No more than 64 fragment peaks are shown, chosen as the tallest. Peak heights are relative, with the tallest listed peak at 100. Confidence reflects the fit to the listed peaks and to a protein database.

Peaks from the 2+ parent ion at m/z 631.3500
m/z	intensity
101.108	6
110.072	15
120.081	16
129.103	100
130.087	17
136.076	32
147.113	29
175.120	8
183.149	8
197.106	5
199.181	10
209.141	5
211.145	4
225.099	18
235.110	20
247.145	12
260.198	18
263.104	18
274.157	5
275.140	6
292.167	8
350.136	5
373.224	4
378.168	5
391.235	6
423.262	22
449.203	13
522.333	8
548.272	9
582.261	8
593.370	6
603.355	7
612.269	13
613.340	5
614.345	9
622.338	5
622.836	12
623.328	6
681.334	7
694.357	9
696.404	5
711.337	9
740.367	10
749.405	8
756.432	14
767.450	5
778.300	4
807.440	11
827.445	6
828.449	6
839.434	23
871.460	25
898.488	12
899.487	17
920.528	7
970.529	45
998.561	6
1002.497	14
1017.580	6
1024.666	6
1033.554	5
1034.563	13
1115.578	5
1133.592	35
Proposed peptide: KYVDYAVYLK (high, 99%)
Formula: C62H92N12O16; Calculated monoisotopic mass: 1260.6754 Da; Share of listed intensity explained: 61%; Backbone bonds with an ion: 9 of 9; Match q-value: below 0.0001; Source protein: Hydroxymethylglutaryl-CoA synthase (MMP1211, Q6LXY3); Position in protein: 333-342; Protein's organism: Methanococcus maripaludis
Fragment matches: y_1-H2O at 129.103 | y_8 at 970.529 | y_9 at 1133.592 | imm Y at 136.076 | y_1 at 147.113 | y_7 at 871.460 | b_7 at 839.434 | y_3 at 423.262 | internal-YA at 235.110 | y_2 at 260.198 | y_1-NH3 at 130.087 | y_6 at 756.432 | b_8 at 1002.497 | internal-VDYA at 449.203 | parent-NH3++ at 622.836 | b_6 at 740.367 | b_2 at 292.167 | y_4 at 522.333 | y_5 at 593.370 | b_2-NH3 at 275.140 | b_3 at 391.235 | a_1 at 101.108 | internal-DYA at 350.136 | parent-H2O++ at 622.338 | b_2-H2O at 274.157 | b_9 at 1115.578 | internal-YVD at 378.168 | b_3-H2O at 373.224

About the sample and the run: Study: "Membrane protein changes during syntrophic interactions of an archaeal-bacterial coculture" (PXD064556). The study's record names Nitratidesulfovibrio vulgaris str. Hildenborough and Methanococcus maripaludis S2. Conditions of this sample: material: whole cells; medium: CCMA medium, anaerobic, 37 °C; time: stationary phase. The sample was digested using trypsin. Fragment spectra were generated by HCD and measured on Orbitrap Exploris 480.